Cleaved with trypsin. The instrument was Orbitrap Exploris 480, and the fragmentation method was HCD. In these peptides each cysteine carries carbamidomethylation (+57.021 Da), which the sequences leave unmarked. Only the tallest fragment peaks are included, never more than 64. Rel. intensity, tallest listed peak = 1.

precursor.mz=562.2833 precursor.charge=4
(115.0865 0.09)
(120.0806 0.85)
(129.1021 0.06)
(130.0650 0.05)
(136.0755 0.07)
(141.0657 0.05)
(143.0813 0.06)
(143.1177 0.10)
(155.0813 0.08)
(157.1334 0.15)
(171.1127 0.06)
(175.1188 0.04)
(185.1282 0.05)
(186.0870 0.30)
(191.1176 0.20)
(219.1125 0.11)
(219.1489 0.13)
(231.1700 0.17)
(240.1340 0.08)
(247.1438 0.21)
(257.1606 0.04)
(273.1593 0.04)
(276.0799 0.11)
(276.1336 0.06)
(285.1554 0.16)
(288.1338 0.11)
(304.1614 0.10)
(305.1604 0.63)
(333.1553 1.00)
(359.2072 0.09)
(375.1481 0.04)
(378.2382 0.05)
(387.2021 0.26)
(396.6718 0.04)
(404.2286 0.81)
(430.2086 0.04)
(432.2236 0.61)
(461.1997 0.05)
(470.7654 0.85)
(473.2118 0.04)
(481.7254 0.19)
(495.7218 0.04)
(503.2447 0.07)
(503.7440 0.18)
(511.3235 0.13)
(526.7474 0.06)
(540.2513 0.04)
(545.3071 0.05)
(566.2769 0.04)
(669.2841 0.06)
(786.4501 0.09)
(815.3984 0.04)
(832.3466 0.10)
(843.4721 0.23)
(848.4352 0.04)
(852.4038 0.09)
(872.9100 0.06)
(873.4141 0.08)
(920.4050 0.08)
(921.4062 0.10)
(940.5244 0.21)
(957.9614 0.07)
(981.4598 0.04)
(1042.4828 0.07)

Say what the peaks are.
175.1188 y1 | 304.1614 y2 | 669.2841 y5 | 832.3466 y6 | 1042.4828 y8 | 815.3984 y13^2 | 872.9100 y14^2 | 957.9614 y16^2 | 219.1125 b2 | 545.3071 b10^2 | 191.1176 a2 | 120.0806 imm(F) | 136.0755 imm(Y) | 873.4141 y14^2 iso1

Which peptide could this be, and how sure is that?
AFLGIDSTRKDPIYSYDER [0.99]

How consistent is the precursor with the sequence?
Referenced to the computed m/z of 562.2827, the error is +1.1 ppm.